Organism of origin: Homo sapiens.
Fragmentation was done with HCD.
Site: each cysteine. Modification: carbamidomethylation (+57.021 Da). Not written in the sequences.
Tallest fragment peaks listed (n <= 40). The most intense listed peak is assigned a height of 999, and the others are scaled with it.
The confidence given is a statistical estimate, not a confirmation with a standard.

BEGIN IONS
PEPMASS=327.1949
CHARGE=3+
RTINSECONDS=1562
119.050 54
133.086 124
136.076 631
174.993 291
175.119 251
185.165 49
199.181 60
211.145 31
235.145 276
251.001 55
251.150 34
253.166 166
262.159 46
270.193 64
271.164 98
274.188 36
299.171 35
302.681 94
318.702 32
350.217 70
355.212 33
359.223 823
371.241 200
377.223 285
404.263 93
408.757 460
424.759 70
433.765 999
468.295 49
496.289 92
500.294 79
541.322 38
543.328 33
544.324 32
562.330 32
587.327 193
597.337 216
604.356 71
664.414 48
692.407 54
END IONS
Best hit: YVLSSRVR
Conf.: 99%
Chemical formula: C43H74N14O12; Theoretical neutral mass: 978.5611 Da; Backbone bonds with an ion: 5 of 7; Stretches of unproven order: S4-R6
Annotation: {"y1": 175.119, "y2": 274.188, "y5": 604.356, "y5(2+)": 302.681, "y6(2+)": 359.223, "y7(2+)": 408.757, "y4-17": 500.294, "y5-17": 587.327, "y6-18(2+)": 350.217, "a2": 235.145, "imm Y": 136.076}